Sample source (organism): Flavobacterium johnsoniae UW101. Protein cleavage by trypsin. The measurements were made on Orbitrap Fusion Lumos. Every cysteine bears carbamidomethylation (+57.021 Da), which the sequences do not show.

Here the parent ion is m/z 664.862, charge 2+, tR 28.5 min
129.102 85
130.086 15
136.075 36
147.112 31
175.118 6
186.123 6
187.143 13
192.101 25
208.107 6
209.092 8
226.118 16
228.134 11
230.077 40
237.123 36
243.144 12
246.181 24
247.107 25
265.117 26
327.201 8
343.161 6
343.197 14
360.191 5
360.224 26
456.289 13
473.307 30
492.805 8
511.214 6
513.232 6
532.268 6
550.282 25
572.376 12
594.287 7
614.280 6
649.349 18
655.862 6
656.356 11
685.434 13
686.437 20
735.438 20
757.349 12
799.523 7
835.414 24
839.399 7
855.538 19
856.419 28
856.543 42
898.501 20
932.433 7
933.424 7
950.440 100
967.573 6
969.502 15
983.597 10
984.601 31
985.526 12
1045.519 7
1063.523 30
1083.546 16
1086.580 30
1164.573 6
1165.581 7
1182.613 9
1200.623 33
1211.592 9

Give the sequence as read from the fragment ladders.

The neutral mass is 1327.709 Da for the 2+ precursor at m/z 664.862.

Beginning at water plus a proton (19.018), read the y ions from the C-terminus:
y1 147.112: +128.094 = K
y2 246.181: +99.069 = V
y3 360.224: +114.043 = N
y4 473.307: +113.083 = L/I
y5 572.376: +99.069 = V
y6 735.438: +163.062 = Y
y7 898.501: +163.063 = Y
y8 985.526: +87.025 = S
y9 1086.580: +101.054 = T
y10 1200.623: +114.043 = N
Gap from the last y ion to MH+: 128.09 = K

The b series is read from the N-terminus and starts from a proton (1.007):
b2 243.144: +242.137 = perhaps E + L/I, or K + N (order unknown)
b ion 594.287: +351.143 = an open gap
b ion 757.349: +163.062 = Y
b ion 856.419: +99.070 = V
b ion 969.502: +113.083 = L/I
b ion 1083.546: +114.044 = N
b ion 1182.613: +99.067 = V
Mass difference, last b ion to MH+ minus H2O: 128.09 = K

It matches KNTSYYVINVK, which is 1327.714 Da by calculation. Caveat: nothing in these steps tells L from I.

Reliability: very high, 99%
Labelled peaks:
y1-H2O: 129.102
y1-NH3: 130.086
imm Y: 136.075
y1: 147.112
b2-NH3: 226.118
b2: 243.144
y2: 246.181
int(VIN): 327.201
y3-NH3: 343.197
y3: 360.224
y4: 473.307
int(SYYV): 513.232
y5: 572.376
b5: 594.287
precursor-H2O++: 655.862
precursor-NH3++: 656.356
y6: 735.438
b6: 757.349
b7-NH3: 839.399
b7: 856.419
y7: 898.501
b8: 969.502
y8: 985.526
b9: 1083.546
y9: 1086.580
b10-NH3: 1165.581
b10: 1182.613
y10: 1200.623